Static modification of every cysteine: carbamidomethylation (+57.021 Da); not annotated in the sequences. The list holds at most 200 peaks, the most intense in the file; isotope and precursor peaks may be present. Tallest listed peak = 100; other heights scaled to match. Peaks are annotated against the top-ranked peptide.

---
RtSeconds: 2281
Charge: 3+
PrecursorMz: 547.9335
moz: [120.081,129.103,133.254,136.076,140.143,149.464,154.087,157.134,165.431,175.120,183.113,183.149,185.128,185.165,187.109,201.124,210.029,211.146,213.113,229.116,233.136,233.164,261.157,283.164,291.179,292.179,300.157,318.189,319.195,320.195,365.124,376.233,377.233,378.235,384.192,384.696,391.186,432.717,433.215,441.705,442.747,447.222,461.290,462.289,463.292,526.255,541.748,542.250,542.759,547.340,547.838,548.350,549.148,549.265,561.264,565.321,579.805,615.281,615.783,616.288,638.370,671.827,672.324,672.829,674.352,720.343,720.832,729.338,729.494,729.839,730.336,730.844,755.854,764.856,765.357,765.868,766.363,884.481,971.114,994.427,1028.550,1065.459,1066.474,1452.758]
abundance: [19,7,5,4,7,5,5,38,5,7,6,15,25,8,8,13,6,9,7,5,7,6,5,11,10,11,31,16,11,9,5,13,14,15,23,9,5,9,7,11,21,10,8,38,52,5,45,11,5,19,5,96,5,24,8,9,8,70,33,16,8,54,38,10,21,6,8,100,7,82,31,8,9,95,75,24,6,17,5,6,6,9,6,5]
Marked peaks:
  120.081 imm(F)
  157.134 a_2
  175.120 y_1
  185.128 b_2
  283.164 y_4(2+)
  300.157 b_3
  384.192 y_6(2+)
  384.696 y_6(2+)+i
  441.705 y_7(2+)
  447.222 int ADLF
  541.748 y_9(2+)
  542.250 y_9(2+)+i
  565.321 y_4
  615.281 y_10(2+)
  615.783 y_10(2+)+i
  616.288 y_10(2+)+2i
  671.827 y_11(2+)
  672.324 y_11(2+)+i
  672.829 y_11(2+)+2i
  720.832 y_12-NH3(2+)
  729.338 y_12(2+)
  729.839 y_12(2+)+i
  730.336 y_12(2+)+2i
  755.854 y_13-H2O(2+)
  764.856 y_13(2+)
  765.357 y_13(2+)+i
  994.427 y_8-NH3
  1065.459 y_9-NH3
First choice: IADLFAEDSDRFSR
ID confidence: very strong, 99%
Runners-up: none
Intensity explained: 57%
Cleavages seen: 9 of 13
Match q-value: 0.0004
Observed mass: 1640.779 Da

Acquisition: The proteins underwent trypsin digestion. How were the spectra acquired? On LTQ Orbitrap Elite, using HCD.